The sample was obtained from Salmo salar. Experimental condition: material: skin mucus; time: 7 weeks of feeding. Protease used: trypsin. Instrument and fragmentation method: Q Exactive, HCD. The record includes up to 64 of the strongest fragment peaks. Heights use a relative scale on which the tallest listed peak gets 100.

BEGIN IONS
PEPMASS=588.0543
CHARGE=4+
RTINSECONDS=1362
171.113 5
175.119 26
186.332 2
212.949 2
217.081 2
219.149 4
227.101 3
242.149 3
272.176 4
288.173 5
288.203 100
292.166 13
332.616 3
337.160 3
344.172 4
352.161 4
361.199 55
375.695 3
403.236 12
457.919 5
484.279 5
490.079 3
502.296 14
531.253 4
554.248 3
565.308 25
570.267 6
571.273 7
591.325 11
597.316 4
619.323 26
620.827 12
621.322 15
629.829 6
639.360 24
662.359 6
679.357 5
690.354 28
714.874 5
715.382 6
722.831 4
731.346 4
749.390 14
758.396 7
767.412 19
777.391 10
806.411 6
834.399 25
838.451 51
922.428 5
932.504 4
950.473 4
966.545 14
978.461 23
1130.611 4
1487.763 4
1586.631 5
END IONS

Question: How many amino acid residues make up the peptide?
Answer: 21 residues in total.

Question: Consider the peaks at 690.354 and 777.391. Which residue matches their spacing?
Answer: A difference of 87.037 is observed; it matches serine (S), residue mass 87.032.

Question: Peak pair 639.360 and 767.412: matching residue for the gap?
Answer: The residue mass of glutamine (Q) is 128.059, which matches the gap of 128.052.

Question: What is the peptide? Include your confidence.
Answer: FVRSEASGSGLEYKAQHVDLR 0.99

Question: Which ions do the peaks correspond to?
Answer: y1 +R at 175.119 | y2 +L at 288.203 | y4 +VD at 502.296 | y5 +H at 639.360 | y6 +Q at 767.412 | y7 +A at 838.451 | y8 +K at 966.545 | y9^2+ +Y at 565.308 | y10^2+ +E at 629.829 | y11^3+ +L at 457.919 | y12^2+ +G at 714.874 | y13^2+ +S at 758.396 | b5 at 619.323 | b6 +A at 690.354 | b7 +S at 777.391 | b8 +G at 834.399 | b10 +SG at 978.461 | y4-18 at 484.279 | y6-17^2+ at 375.695 | y10-18^2+ at 620.827 | y10-17^2+ at 621.322 | y13-18^2+ at 749.390 | a2 at 219.149 | a5 at 591.325 | a6 at 662.359 | a8 at 806.411 | a10 at 950.473 | internal GL at 171.113 | internal SE at 217.081 | internal YK at 292.166 | internal AQH at 337.160 | internal HVD at 352.161 | y12^2+ 13C at 715.382

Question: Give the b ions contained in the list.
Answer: b5, b6, b7, b8 and b10.

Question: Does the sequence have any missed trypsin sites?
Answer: Count: 2. Location: after R3 and K14.